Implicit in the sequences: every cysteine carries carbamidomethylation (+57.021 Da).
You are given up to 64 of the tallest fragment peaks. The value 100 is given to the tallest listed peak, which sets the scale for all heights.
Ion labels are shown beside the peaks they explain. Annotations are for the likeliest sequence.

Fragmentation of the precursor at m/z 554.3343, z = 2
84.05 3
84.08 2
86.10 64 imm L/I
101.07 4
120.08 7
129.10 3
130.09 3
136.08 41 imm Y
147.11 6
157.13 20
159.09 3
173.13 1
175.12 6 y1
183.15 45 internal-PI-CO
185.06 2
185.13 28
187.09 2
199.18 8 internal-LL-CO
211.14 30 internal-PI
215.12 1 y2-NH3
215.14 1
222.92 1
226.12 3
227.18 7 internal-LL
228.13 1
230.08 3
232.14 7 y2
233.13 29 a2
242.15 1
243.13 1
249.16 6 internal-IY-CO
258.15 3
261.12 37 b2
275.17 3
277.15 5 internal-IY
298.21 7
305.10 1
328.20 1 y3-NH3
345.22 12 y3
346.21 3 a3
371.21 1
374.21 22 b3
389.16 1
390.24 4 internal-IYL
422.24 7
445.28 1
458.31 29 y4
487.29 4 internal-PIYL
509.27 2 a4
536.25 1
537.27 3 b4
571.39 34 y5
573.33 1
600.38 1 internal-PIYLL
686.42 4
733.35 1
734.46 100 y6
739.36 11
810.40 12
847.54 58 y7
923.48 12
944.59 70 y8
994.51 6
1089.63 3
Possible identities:
- YPIYLLIGR, probability 0.99
Modified residues: none
Precursor mass error: +4.7 ppm
Intensity explained: 78%
Source protein: (thale cress) hypothetical protein (At2g41380, A0A178VRY6)
Residues: 255-263
Protein's organism: Arabidopsis thaliana
Observed mass: 1106.654 Da
Residues whose order the peaks leave open: none

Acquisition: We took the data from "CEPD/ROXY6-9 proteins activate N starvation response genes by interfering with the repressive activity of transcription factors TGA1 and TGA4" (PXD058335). The sample originates from Arabidopsis thaliana. Proximity labeling (TurboID) was used to identify proteins near the glutaredoxin-like protein ROXY9/CEPD in Arabidopsis roots, to understand how CEPDs activate nitrogen starvation response genes through TGA1/TGA4 transcription factors. Roots from UBQ10:HA2-TurboID-ROXY9 lines (cepd quadruple mutant background) and a UBQ10:HA2-TurboID control line, grown under full-nutrition or full-to-low nitrogen transfer regimes, were biotin-labeled in 4 independent experiments. Sample conditions: strain: Col-0; material: root; treatment: biotin 150 µM, 1 h; extract: streptavidin pull-down of biotinylated proteins. For digestion, trypsin was used. Spectra were acquired on Q Exactive HF. Fragment m/z values are singly charged equivalents where a charge could be assigned, and as recorded otherwise.